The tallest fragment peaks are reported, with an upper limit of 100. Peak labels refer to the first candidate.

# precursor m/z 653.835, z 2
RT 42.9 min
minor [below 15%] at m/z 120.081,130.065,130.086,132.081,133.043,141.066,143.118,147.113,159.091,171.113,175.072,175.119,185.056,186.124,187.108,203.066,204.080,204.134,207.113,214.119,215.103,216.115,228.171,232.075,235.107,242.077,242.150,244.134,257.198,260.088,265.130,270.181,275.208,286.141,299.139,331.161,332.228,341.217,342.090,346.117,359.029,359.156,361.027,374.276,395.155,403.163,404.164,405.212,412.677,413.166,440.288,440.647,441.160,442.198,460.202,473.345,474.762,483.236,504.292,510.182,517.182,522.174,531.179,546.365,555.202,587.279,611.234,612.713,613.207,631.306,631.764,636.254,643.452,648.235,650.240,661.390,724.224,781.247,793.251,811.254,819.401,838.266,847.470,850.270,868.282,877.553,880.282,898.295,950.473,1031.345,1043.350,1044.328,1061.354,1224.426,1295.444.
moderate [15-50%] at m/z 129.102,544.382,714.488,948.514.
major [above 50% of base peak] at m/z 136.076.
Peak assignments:
147.113 → y1 +K
204.134 → y2 +G
332.228 → y3 +K
546.365 → y5 +TL
661.390 → y6 +D
847.470 → y7 +W
948.514 → y8 +T
474.762 → y8^2
203.066 → b2 +N(deam)S
260.088 → b3 +G
359.156 → b4 +V
460.202 → b5 +T
129.102 → y1-18
130.086 → y1-17
186.124 → y2-18
187.108 → y2-17
185.056 → b2-18
242.077 → b3-18
442.198 → b5-18
175.072 → a2
331.161 → a4
159.091 → W immonium
Match: N(deam)SGVTWDTLKGK, secure, 98%
Molecular formula: C57H91N15O20
Backbone bonds with an ion: 9 of 11
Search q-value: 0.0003
Measured neutral mass: 1305.655 Da
Stretches of unproven order: N1-S2, T8-L9

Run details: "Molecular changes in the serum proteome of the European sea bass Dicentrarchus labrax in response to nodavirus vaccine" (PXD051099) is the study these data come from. Taxonomy: Dicentrarchus labrax. The sample: material: blood serum. Digestion enzyme: trypsin. The measurements were made on Orbitrap Exploris 480.